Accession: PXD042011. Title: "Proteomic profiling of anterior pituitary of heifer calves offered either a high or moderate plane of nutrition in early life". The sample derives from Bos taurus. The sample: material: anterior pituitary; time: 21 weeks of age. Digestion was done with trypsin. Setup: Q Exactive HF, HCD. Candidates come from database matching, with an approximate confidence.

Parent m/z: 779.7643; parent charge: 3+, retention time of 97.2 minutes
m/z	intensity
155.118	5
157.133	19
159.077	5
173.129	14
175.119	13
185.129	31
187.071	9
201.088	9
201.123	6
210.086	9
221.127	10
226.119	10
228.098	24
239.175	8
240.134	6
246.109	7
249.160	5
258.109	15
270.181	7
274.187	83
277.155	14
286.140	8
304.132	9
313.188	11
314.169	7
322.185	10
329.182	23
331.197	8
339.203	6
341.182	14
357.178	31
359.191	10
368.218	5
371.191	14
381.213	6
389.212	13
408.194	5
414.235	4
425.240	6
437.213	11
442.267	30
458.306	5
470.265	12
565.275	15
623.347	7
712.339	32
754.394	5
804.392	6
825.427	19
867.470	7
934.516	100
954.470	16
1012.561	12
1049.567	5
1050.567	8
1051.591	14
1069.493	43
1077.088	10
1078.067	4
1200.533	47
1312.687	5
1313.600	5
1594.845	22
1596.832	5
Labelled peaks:
mz,ion
157.133,a2
175.119,y1
185.129,b2
258.109,internal AEG
274.187,y2
286.140,internal EGV
314.169,b3
339.203,internal PQL
357.178,internal AEGV
371.191,b4
389.212,y3
442.267,a5
470.265,b5
804.392,y7
934.516,y17^2+
1012.561,y19^2+
1077.088,y20^2+
Peptide call: IAEGVPQLLIVLTADRSGDDVR (fairly high)
Mods: none; Elemental formula: C101H173N29O34; Theoretical neutral mass: 2336.2700 Da; Error: +0.5 ppm; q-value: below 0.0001; Species: Bos taurus; Observed mass: 2336.271 Da